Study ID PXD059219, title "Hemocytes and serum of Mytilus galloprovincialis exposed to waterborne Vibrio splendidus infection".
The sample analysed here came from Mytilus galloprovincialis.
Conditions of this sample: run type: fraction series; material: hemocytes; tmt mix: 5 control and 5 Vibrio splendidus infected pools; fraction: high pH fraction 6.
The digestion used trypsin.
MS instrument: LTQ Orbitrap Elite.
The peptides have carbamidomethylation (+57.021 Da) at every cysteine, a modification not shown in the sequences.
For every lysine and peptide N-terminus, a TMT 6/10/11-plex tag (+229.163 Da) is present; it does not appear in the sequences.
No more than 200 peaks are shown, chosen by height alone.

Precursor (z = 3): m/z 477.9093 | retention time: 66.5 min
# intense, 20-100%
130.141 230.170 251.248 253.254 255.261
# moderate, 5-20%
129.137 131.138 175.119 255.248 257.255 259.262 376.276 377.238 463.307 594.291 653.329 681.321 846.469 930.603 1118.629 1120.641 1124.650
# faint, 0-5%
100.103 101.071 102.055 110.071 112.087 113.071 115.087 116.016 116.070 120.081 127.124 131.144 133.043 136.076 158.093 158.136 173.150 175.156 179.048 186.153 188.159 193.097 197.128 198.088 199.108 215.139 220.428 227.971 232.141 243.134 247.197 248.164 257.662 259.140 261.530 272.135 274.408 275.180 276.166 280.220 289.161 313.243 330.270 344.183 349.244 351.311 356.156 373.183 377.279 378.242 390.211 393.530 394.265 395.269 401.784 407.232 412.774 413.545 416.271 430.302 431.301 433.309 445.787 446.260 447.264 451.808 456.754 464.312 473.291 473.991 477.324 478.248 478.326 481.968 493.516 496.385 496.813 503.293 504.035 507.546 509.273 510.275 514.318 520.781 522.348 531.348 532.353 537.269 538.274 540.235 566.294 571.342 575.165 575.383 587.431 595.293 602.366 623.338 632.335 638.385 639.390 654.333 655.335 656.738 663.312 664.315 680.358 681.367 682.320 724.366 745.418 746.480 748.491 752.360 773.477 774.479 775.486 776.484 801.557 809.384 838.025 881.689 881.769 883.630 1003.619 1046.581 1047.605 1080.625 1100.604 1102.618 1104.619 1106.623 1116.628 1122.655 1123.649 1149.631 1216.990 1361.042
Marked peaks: 376.276: y1; 463.307: y2; 623.338: y3; 680.358: y4; 377.238: b1; 537.269: b2; 594.291: b3; 681.321: b4; 752.360: b5; 809.384: b6; 663.312: b4-H2O; 349.244: a1; 509.273: a2; 566.294: a3; 653.329: a4; 724.366: a5; 120.081: Imm-F; 133.043: Imm-C(cam); 230.170: tag ion; 127.124: reporter ion; 129.137: reporter ion; 130.141: reporter ion; 131.138: reporter ion; 131.144: reporter ion; 377.279: y1 isotope; 378.242: b1 isotope; 464.312: y2 isotope; 510.275: a2 isotope; 538.274: b2 isotope; 595.293: b3 isotope; 654.333: a4 isotope; 664.315: b4-H2O isotope; 681.367: y4 isotope; 682.320: b4 isotope
Putative peptide: FCGSAGCSK
P(correct): 90%
Modified residues: only the fixed ones
Elemental formula: C54[13C]8H100N14[15N]2O18S2
Mass error: +0.6 ppm
Cleavages seen: 8 of 8
Order not shown by the fragments: none
Likely interfering peptide: KTLEINTR/3 at m/z 478.30, with 175.119: y1; 276.166: y2; 390.211: y3; 503.293: y4; 632.335: y5; 745.418: y6; 801.557: b3; 846.469: y7; 930.603: b4